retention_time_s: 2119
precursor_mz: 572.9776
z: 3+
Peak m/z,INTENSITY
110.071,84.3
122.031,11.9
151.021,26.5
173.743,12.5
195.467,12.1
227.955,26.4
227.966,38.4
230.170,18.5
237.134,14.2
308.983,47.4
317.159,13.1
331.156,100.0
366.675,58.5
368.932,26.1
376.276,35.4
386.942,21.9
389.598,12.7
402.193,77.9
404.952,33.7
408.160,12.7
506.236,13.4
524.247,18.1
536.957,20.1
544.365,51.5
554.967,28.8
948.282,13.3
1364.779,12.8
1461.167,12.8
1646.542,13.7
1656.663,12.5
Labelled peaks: 110.071 = imm(H); 230.170 = intact tag; 237.134 = b2; 331.156 = b6^2+; 366.675 = b7^2+; 376.276 = y1; 402.193 = b8^2+; 506.236 = b5-18; 524.247 = b5; 544.365 = y3
Peptide call: HVDTAHAAVAAEPAK(+229.16) (high, 99%)
Mods: a TMT 6/10/11-plex tag on K15
Elemental formula: C72[13C]4H122N21[15N]O23
Theoretical neutral mass: 1715.9158 Da
Precursor error: -2.8 ppm
Intensity explained: 54%
Measured neutral mass: 1715.911 Da

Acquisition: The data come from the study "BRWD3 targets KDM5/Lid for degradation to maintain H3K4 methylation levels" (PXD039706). Derived from Drosophila melanogaster. Sample conditions: material: embryos; time: 18-24 h after egg laying; extract: anti-HA immunoprecipitation; mixed conditions: BRWD3-HA IP and Oregon-R control IP, 3 replicates each. The proteins had been digested by trypsin. Fragmentation was carried out by HCD, with Orbitrap Fusion as the instrument.